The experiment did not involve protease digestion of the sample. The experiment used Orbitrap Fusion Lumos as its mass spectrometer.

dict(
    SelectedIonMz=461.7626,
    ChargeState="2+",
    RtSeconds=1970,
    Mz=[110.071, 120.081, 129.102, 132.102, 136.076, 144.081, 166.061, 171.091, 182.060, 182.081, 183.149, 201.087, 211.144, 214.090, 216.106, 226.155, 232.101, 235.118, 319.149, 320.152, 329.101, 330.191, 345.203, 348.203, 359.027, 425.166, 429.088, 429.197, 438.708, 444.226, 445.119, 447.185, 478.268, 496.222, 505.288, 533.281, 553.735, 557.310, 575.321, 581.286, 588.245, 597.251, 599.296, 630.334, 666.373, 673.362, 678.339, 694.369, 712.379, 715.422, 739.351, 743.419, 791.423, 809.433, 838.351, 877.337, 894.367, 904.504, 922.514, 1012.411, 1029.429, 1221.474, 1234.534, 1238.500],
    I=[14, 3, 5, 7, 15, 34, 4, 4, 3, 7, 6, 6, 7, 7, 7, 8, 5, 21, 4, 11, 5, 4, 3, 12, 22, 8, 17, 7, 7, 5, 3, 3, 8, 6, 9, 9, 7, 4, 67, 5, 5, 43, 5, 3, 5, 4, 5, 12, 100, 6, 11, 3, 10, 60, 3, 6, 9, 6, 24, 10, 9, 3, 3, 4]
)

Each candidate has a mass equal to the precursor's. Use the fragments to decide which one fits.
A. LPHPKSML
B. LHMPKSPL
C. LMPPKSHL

LPHPKSML, option A. The matched b and y ions number 8 for A, 4 for B and 3 for C.

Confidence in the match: 99%
Fragment matches:
110.071 immonium H
132.102 y1
183.149 a2
211.144 b2
226.155 internal PK
235.118 internal PH
330.191 b3-H2O
348.203 b3
444.226 internal PKSM
478.268 y4
557.310 y5-H2O
575.321 y5
678.339 internal PHPKSM
694.369 y6-H2O
712.379 y6
791.423 b7
809.433 y7
922.514 p